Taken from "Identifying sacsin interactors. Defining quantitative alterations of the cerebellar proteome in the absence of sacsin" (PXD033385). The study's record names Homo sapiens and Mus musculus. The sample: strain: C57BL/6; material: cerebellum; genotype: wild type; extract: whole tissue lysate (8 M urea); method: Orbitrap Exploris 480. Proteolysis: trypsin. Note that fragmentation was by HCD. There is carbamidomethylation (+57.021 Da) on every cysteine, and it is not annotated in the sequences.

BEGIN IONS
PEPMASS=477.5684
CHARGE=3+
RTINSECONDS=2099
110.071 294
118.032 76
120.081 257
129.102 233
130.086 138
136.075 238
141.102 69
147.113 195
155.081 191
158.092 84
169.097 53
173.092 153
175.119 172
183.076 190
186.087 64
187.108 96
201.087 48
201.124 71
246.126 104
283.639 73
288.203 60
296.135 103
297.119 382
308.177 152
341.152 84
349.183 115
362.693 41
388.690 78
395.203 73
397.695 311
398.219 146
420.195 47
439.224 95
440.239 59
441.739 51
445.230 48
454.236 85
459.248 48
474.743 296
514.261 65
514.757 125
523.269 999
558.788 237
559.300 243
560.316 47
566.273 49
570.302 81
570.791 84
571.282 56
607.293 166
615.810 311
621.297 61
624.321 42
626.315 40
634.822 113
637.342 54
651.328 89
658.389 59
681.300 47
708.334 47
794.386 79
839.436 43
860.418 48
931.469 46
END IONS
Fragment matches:
y1 +R 175.119
y3 +HF 459.248
y4++ +R 308.177
y6++ +FD 439.224
y7++ +A 474.743
y8++ +P 523.269
y9++ +A 558.788
y10++ +N 615.810
y11++ +A 651.328
b2 +EA 201.087
y1-NH3 158.092
y6-NH3 860.418
y8-H2O++ 514.261
y8-NH3++ 514.757
y10-NH3++ 607.293
b2-H2O 183.076
b3-H2O 297.119
a2 173.092
internal AP-CO 141.102
internal AP 169.097
internal AN 186.087
immonium H 110.071
immonium F 120.081
Proposed peptides:
- EANAPAFDRHFR - 0.99
PTMs: none | Formula: C63H91N21O18 | Precursor error: -1.2 ppm | Intensity explained: 53% | Bonds covered: 9 of 11 | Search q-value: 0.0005 | Observed mass: 1429.683 Da